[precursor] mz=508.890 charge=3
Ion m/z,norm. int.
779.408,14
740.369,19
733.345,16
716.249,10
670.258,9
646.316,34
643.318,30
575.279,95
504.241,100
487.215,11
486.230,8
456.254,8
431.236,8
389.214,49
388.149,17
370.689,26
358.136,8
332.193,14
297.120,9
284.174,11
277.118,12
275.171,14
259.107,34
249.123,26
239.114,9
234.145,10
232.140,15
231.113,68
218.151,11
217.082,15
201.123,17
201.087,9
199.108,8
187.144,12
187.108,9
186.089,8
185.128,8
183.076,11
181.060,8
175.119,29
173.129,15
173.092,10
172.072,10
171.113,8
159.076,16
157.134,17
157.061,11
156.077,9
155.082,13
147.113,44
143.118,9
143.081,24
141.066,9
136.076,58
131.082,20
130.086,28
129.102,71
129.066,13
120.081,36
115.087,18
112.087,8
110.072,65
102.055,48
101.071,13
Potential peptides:
* EFEANGGSSAAN(deam)GGGAK (high)
Chemical formula: C61H93N19O27
Share of listed intensity explained: 60%
Bonds covered: 10 of 16
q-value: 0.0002
Protein's organism: Drosophila melanogaster
Measured neutral mass: 1523.648 Da
Order not fixed by the main ion series: E1-F2, E3-S8
Annotation: {"internal-GA-CO": 101.071, "a1+": 102.055, "internal-AA-CO": 115.087, "F immonium": 120.081, "internal-GA": 129.066, "y1-H2O+": 129.102, "y1-NH3+": 130.086, "internal-SA-CO": 131.082, "internal-SA-H2O": 141.066, "internal-AA": 143.081, "y1+": 147.113, "internal-SA": 159.076, "internal-NG": 172.072, "internal-EA-CO": 173.092, "internal-EA-H2O": 183.076, "internal-AN": 186.089, "internal-EA": 201.087, "y2-NH3+": 201.123, "y2+": 218.151, "a2+": 249.123, "b2-H2O+": 259.107, "y3+": 275.171, "b2+": 277.118, "y4+": 332.193, "b3-H2O+": 388.149, "y5+": 389.214, "y6-NH3+": 487.215, "y6+": 504.241, "y7+": 575.279, "y8+": 646.316, "y9+": 733.345}

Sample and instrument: Derived from Drosophila melanogaster. The proteins were cleaved with trypsin. Tandem mass spectra were obtained on Q Exactive by means of HCD fragmentation.